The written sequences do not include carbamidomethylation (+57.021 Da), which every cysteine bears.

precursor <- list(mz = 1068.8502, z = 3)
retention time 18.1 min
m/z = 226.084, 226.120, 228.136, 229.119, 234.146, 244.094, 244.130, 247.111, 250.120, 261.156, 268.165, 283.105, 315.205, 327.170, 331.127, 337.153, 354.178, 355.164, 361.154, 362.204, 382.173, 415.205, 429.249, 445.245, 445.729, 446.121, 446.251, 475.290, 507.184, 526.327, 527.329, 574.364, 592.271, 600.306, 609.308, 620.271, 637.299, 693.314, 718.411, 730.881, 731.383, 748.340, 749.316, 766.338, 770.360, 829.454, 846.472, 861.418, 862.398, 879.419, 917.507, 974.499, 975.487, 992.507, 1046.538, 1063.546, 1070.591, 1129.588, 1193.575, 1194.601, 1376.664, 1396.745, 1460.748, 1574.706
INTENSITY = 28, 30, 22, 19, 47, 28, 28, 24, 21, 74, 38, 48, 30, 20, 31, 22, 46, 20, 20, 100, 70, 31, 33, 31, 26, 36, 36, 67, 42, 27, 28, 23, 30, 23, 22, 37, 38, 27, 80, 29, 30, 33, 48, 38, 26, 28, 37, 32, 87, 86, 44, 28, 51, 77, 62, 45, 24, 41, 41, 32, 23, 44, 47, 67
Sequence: QEEHIELIASENYTSPAVM[Oxidation]EAQGSVLTNK - 99%
PTMs: oxidation on M19
Chemical formula: C136H218N36O51S
Calculated monoisotopic mass: 3203.5292 Da
Precursor mass error: -0.1 ppm
Share of listed intensity explained: 60%
Cleavages seen: 14 of 28
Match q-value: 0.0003
Stretches of unproven order: Q1-I5, S10-S15, P16-V18, M19-E20, G23-S24, N28-K29
Peak assignments: y2 (261.156), y3 (362.204), y4 (475.290), y5 (574.364), y7 (718.411), y8 (846.472), y9 (917.507), y11 (1193.575), y14 (1460.748), y14++ (730.881), b5 (637.299), b6 (766.338), b7 (879.419), b8 (992.507), b9 (1063.546), y2-NH3 (244.130), y11-CH4SO (1129.588), y14-CH4SO (1396.745), b4-NH3 (507.184), b5-NH3 (620.271), b6-NH3 (749.316), b7-H2O (861.418), b7-NH3 (862.398), b8-H2O (974.499), b8-NH3 (975.487), b13-NH3++ (770.360), int. EN-H2O (226.084), int. EN (244.094), int. VM[Oxidation] (247.111), int. PAV (268.165), int. SEN (331.127), int. PAVM[Oxidation] (415.205), y14++ isotope (731.383)

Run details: Protease used: trypsin. Data were collected with HCD fragmentation on Q Exactive.